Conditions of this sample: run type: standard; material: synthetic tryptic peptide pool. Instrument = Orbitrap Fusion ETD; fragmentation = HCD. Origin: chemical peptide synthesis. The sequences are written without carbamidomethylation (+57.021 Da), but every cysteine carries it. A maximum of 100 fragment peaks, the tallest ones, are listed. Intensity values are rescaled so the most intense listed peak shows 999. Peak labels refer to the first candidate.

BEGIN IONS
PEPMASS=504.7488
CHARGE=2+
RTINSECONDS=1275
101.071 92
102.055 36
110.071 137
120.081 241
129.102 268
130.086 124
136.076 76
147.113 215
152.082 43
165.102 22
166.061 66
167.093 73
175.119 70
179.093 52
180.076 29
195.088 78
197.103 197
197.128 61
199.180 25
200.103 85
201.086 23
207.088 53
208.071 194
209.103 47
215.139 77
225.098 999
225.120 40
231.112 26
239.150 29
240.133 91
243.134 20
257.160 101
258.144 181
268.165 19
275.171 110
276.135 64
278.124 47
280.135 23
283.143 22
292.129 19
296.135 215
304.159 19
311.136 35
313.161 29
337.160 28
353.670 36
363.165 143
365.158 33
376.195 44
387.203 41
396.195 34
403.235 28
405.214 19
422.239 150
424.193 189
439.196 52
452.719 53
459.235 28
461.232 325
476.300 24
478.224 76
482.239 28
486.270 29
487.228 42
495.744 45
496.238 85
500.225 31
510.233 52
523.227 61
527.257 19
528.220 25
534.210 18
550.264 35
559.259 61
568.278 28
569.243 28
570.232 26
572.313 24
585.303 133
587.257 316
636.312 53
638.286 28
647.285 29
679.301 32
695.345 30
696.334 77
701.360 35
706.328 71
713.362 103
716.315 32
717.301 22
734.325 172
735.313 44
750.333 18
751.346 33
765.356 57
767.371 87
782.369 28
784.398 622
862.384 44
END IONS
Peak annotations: 147.113 y1; 275.171 y2; 422.239 y3; 585.303 y4; 713.362 y5; 784.398 y6; 461.232 y7++; 225.098 b2; 296.135 b3; 424.193 b4; 587.257 b5; 734.325 b6; 862.384 b7; 129.102 y1-H2O; 130.086 y1-NH3; 257.160 y2-H2O; 258.144 y2-NH3; 405.214 y3-NH3; 568.278 y4-NH3; 696.334 y5-NH3; 767.371 y6-NH3; 452.719 y7-NH3++; 207.088 b2-H2O; 278.124 b3-H2O; 569.243 b5-H2O; 570.232 b5-NH3; 716.315 b6-H2O; 717.301 b6-NH3; 197.103 a2; 396.195 a4; 559.259 a5; 706.328 a6; 495.744 p-H2O++; 496.238 p-NH3++; 200.103 int AQ; 209.103 int HA; 276.135 int FQ; 283.143 int YF-CO; 292.129 int QY; 311.136 int YF; 337.160 int HAQ; 363.165 int AQY; 439.196 int QYF; 500.225 int HAQY; 510.233 int AQYF; 101.071 imm(Q); 110.071 imm(H); 120.081 imm(F); 136.076 imm(Y)
Peptide call: SHAQYFQK
ID confidence: almost certain, 99%
PTMs: none | Error: +0.6 ppm | Backbone bonds with an ion: 7 of 7 | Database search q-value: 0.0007 | Termini: one end was not made by the enzyme | Order not shown by the fragments: none